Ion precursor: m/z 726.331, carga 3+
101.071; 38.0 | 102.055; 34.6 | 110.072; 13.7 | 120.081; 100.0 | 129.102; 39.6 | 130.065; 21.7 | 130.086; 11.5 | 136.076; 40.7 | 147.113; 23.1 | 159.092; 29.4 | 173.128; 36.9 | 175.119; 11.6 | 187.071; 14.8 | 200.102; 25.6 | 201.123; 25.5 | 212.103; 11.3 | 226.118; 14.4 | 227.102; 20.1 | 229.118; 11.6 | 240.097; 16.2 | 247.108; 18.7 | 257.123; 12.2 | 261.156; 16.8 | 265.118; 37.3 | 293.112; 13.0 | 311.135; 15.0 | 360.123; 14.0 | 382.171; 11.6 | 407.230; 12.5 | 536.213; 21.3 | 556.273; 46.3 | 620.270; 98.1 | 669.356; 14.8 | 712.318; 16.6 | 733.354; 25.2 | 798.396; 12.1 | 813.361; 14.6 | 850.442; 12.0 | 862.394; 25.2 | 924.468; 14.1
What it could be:
#1 EYFGGFGEVESIELPM[Oxidation]DNK | 90%
Elemental formula: C97H141N21O34S | Bonds covered: 6 of 18 | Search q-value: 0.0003 | Source protein: Heterogeneous nuclear ribonucleoprotein D0 (HNRNPD, Q14103) | Position in protein: 200-218
Explained peaks: 102.055 is a_1; 120.081 is F immonium; 129.102 is y_1-H2O; 130.086 is y_1-NH3; 136.076 is Y immonium; 147.113 is y_1; 173.128 is internal SI-CO; 187.071 is internal GE; 201.123 is internal SI; 229.118 is internal EV; 261.156 is y_2; 265.118 is a_2; 293.112 is b_2; 360.123 is internal PM[Oxidation]D; 536.213 is b_5-H2O; 556.273 is y_5-CH4SO; 620.270 is y_5; 669.356 is y_6-CH4SO; 733.354 is y_6; 798.396 is y_7-CH4SO; 862.394 is y_7

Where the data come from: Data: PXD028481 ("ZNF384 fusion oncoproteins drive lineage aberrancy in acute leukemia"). Sampled organism(s): Homo sapiens. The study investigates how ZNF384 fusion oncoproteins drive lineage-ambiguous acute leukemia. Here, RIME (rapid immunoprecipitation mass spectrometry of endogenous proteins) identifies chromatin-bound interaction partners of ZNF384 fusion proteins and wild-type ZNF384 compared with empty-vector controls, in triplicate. Recorded for this sample: extract: RIME chromatin immunoprecipitation. The peptides come from proteins digested with trypsin. The spectra come from Q Exactive, and fragmentation was by HCD.